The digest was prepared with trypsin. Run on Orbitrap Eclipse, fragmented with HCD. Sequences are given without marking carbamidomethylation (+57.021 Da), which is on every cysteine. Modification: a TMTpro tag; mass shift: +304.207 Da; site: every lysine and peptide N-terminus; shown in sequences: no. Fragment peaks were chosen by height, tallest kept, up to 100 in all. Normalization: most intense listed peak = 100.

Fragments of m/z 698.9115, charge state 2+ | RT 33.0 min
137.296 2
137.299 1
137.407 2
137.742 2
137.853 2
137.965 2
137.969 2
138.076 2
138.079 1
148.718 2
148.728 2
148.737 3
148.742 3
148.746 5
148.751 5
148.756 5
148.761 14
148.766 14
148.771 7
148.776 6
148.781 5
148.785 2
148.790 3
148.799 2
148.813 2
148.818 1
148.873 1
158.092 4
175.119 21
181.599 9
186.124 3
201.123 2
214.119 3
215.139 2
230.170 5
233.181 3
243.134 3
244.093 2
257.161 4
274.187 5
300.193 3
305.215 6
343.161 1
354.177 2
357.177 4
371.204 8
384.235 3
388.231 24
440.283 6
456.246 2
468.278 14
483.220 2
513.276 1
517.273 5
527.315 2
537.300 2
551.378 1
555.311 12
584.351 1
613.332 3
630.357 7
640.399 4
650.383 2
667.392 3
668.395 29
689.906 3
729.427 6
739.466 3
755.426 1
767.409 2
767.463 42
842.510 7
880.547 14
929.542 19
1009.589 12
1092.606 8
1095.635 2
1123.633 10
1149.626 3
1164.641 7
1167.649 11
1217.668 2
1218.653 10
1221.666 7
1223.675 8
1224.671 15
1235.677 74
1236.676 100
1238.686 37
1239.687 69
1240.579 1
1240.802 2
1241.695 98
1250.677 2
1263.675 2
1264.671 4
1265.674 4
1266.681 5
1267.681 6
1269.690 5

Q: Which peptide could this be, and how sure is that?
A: YSLVLENVR (confidence 0.99)

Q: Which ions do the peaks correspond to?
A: y1-17 (158.092), y1 (175.119), y2-17 (257.161), y2 (274.187), internal-SLV (300.193), intact tag (305.215), internal-ENV (343.161), internal-LEN (357.177), y3-17 (371.204), y3 (388.231), a1 (440.283), internal-VLEN (456.246), b1 (468.278), y4 (517.273), a2 (527.315), b2-18 (537.300), b2 (555.311), y5-17 (613.332), y5 (630.357), a3 (640.399), b3-18 (650.383), b3 (668.395), precursor-18^2 (689.906), y6 (729.427), a4 (739.466), b4 (767.463), y7 (842.510), b5 (880.547), y8 (929.542), b6 (1009.589), a7 (1095.635), b7 (1123.633)

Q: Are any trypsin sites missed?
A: Zero.

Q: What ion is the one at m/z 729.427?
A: Peak at m/z 729.427, assigned y6: the last 6 residues (VLENVR), charge 1+.